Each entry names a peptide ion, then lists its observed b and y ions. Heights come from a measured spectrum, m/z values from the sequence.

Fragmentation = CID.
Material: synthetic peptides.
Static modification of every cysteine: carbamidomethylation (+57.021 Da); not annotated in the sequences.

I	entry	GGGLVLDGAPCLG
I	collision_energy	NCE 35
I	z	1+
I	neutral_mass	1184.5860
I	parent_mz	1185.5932
ProductMz	height	Ion
384.224	10	b5
446.207	370	y4
497.308	30	b6
517.244	60	y5
574.265	70	y6
612.335	70	b7
669.357	20	b8
689.292	90	y7
740.394	1000	b9
802.376	210	y8
837.446	30	b10
901.445	70	y9
997.477	140	b11
1071.550	30	y11
1110.561	710	b12
END

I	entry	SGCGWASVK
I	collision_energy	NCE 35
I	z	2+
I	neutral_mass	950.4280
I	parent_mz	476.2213
ProductMz	height	Ion
145.061	20	b2
147.113	30	y1
246.181	30	y2
305.091	150	b3
333.213	130	y3
362.113	30	b4
404.250	1000	y4
432.705	70	y8++
548.192	60	b5
590.330	100	y5
619.229	50	b6
647.351	490	y6
706.261	10	b7
805.330	30	b8
807.382	100	y7
864.403	10	y8
END

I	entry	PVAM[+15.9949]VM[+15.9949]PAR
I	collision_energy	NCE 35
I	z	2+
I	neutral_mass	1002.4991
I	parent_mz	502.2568
ProductMz	height	Ion
175.119	70	y1
197.128	220	b2
245.626	30	y4++
246.156	20	y2
268.166	100	b3
343.209	360	y3
368.678	40	y6++
404.196	210	y7++
415.201	150	b4
453.730	80	y8++
490.244	340	y4
514.269	110	b5
589.313	210	y5
661.305	200	b6
736.348	170	y6
758.358	20	b7
807.385	1000	y7
829.395	80	b8
906.454	70	y8
END